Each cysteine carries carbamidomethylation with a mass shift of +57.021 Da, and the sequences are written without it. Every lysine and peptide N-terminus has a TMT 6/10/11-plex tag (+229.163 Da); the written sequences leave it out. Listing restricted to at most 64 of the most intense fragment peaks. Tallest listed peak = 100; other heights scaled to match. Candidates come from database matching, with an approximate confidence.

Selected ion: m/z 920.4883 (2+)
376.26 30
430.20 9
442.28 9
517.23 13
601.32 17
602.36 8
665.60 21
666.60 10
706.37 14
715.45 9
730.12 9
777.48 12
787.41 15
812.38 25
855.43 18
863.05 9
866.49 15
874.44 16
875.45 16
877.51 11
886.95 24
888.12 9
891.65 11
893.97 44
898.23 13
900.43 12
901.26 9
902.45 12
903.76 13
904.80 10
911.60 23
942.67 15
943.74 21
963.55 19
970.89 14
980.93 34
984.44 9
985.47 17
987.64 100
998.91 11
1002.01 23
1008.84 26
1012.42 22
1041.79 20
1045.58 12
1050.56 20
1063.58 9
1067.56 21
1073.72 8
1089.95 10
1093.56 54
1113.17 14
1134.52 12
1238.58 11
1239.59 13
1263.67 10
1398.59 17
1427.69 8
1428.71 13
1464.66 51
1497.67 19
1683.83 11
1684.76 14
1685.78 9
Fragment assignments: 376.26 y1, 442.28 b2, 602.36 b3, 706.37 y4, 777.48 y5, 877.51 b6, 911.60 precursor-H2O²⁺, 963.55 y6, 1045.58 b7-H2O, 1050.56 y7, 1063.58 b7, 1134.52 b8, 1238.58 y9, 1398.59 y10, 1464.66 b11, 1497.67 y11
ID: IVCSTSWANTDK
Estimated probability: 99%
Modifications: only the fixed ones
Elemental formula: C74[13C]8H132N18[15N]2O25S
Monoisotopic mass: 1838.9602 Da
Error: +1.0 ppm
Explained intensity: 24%
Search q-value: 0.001
Source protein: Collagen alpha-1(XIV) chain (COL14A1, Q05707)
Position in protein: 1420-1431
Protein's organism: Homo sapiens

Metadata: The sample under study is from Homo sapiens. Cleaved with trypsin. Acquisition details: instrument Orbitrap Fusion, fragmentation CID. Fragment tolerance: 0.5 m/z.